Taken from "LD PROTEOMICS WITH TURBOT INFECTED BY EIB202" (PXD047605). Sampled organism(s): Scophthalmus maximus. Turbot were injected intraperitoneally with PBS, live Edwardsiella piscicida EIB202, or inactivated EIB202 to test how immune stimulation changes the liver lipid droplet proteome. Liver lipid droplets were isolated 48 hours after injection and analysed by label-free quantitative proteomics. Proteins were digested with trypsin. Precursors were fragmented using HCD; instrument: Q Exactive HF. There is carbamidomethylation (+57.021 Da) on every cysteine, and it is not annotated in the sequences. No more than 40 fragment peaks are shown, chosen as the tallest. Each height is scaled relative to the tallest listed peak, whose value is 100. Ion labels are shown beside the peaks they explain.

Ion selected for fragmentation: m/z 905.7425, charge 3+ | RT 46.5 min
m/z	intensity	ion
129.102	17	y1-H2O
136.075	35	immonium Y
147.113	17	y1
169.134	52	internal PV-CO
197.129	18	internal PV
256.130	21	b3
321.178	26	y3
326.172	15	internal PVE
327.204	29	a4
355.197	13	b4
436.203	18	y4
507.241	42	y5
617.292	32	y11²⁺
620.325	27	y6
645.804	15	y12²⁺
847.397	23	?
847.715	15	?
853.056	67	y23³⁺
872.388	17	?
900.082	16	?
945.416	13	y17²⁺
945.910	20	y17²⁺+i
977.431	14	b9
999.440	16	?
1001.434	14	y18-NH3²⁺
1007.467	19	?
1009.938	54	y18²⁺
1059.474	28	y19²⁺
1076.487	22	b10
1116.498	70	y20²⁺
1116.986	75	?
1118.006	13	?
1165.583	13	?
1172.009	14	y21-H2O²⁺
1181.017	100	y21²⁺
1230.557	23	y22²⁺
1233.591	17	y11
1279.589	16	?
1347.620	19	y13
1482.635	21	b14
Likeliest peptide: TGPVENVEEVYEGGPECQVIADSSK and a sodium ion in place of a proton (+21.982 Da), position not fixed by the fragments, fairly high
Precursor neutral mass: 2714.206 Da